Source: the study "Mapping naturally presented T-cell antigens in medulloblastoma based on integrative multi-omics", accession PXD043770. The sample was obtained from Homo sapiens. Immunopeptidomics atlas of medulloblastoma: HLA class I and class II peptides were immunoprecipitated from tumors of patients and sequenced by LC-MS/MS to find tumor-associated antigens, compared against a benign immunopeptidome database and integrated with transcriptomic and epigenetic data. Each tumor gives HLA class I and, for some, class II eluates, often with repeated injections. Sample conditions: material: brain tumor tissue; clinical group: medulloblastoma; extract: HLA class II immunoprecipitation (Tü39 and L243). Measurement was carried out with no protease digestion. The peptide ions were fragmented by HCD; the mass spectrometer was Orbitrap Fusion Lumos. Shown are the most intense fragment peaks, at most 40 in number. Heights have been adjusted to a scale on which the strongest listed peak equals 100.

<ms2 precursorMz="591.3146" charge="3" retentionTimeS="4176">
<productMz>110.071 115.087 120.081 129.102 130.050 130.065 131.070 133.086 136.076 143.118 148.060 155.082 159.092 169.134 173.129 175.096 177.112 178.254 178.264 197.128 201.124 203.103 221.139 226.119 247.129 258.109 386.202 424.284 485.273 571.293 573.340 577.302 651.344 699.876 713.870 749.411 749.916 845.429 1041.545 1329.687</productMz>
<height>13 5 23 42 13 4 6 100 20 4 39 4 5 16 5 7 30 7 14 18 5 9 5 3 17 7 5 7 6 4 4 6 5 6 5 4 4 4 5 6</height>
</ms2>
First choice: VPPPSITWYKDAAVVE
P(correct): 90%
Modifications: none
Formula: C84H126N18O24
Calculated mass: 1770.9192 Da
Precursor mass error: +1.5 ppm
Cleavages seen: 5 of 15
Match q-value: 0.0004
Taxon: Homo sapiens
Neutral mass: 1770.922 Da
Order not shown by the fragments: V1-P2, P3-Y9, K10-A13
Ion assignments: 130.05 -> y1-H2O, 136.08 -> immonium Y, 148.06 -> y1, 159.09 -> immonium W, 169.13 -> a2, 197.13 -> b2, 247.13 -> y2, 258.11 -> internal-DAA, 386.20 -> internal-KDAA, 573.34 -> b6-H2O, 713.87 -> b13^2, 1041.55 -> b9